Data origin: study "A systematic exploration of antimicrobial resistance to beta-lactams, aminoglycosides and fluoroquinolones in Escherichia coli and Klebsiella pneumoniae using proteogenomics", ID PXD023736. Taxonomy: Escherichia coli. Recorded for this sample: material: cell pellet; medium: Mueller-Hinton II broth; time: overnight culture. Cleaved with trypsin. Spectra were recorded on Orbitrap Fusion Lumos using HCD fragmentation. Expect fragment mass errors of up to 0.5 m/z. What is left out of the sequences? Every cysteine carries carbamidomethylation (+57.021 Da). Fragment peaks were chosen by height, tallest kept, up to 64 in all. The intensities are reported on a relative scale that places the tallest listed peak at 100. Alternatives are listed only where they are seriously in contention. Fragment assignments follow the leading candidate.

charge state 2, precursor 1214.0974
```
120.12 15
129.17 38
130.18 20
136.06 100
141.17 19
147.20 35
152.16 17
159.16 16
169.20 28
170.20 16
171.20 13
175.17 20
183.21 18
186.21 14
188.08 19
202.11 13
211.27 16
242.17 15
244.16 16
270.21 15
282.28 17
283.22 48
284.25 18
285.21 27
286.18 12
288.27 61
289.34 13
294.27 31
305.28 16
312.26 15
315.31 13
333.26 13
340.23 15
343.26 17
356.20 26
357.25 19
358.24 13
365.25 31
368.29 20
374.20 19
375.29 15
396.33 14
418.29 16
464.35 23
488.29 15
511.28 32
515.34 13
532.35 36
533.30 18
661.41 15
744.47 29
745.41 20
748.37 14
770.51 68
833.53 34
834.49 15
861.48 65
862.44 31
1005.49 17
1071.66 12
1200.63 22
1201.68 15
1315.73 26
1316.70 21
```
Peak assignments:
120.12	imm. F
175.17	y1
202.11	b2
270.21	y2-H2O
285.21	b3-H2O
288.27	y2
356.20	b4-H2O
374.20	b4
488.29	b5-NH3
744.47	y6
Hits: {"NSTAMLTTFNEVNMKPIMDLR with an M+1 precursor": "55%", "NSTAMLTTFNEVN[+0.9840]MKPIMDLR": "5%"}
A deamidated peptide is hard to tell from a heavier isotope of the unmodified one.